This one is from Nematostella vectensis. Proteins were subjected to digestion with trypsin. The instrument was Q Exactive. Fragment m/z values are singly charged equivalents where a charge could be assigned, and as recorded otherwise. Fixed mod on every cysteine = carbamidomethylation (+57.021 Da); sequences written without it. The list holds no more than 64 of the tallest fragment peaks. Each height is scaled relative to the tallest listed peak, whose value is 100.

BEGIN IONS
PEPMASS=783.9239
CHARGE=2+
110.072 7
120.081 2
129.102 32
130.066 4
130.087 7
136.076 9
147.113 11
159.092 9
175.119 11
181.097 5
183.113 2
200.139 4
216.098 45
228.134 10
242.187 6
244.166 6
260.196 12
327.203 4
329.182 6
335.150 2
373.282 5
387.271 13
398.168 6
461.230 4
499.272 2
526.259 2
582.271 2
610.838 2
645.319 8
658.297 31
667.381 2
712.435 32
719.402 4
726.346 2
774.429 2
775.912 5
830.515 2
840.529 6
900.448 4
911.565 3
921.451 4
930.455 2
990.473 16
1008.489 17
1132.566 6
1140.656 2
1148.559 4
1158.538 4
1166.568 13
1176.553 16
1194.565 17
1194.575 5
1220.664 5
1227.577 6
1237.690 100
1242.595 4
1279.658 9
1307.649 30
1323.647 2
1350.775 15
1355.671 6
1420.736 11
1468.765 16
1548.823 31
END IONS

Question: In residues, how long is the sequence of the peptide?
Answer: 13 residues.

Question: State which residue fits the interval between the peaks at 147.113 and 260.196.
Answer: A gap of 113.083 fits leucine or isoleucine (L/I), residue mass 113.084.

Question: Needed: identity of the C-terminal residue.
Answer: Lysine, i.e. K.

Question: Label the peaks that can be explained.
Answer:
  147.113 y1 +K
  260.196 y2 +L
  373.282 y3 +L
  830.515 y7
  719.402 y12++
  921.451 b8
  461.230 b8++
  1008.489 b9 +S
  1194.565 b10 +W
  1307.649 b11 +L
  1420.736 b12 +L
  129.102 y1-H2O
  130.087 y1-NH3
  242.187 y2-H2O
  990.473 b9-H2O
  1176.553 b10-H2O
  645.319 b11-H2O++
  1166.568 a10
  1279.658 a11
  110.072 H immonium
  159.092 W immonium

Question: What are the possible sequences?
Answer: EQGRHEALSWLLK - confident, 99%

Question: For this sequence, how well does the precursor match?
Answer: m/z (calc) = 783.9230; error = +1.2 ppm.

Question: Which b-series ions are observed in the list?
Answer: b8, b9, b10, b11 and b12.